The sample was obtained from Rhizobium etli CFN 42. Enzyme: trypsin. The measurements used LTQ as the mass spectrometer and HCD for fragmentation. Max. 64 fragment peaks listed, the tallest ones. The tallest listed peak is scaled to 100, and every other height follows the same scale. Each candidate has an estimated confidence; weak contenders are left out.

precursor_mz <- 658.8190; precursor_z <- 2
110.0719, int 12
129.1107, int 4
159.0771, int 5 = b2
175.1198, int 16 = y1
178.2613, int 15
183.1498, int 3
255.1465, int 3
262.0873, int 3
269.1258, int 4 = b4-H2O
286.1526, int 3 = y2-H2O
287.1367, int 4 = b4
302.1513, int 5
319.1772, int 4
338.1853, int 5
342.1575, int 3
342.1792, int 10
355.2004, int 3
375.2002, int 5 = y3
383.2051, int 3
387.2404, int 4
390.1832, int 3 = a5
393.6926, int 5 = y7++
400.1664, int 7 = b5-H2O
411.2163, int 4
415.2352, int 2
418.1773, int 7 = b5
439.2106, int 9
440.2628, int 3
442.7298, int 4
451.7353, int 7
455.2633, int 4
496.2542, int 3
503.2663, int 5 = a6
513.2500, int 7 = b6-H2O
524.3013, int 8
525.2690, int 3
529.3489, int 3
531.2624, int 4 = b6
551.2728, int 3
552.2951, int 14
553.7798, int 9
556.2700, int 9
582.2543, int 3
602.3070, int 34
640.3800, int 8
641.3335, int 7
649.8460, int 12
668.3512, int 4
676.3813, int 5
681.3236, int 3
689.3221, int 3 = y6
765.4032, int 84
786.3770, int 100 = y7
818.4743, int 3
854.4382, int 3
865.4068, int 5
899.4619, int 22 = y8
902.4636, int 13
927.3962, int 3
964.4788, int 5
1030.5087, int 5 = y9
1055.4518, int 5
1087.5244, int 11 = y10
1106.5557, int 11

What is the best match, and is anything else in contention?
{"TGAGMLPAQDAER": "confident, 99%"}
Probable co-eluting peptide: LPGFHPGGNPAPR [z=2] - b4 415.2352, y4 440.2628, b5 552.2951, y7 668.3512, y8 765.4032, y9 902.4636, y11 1106.5557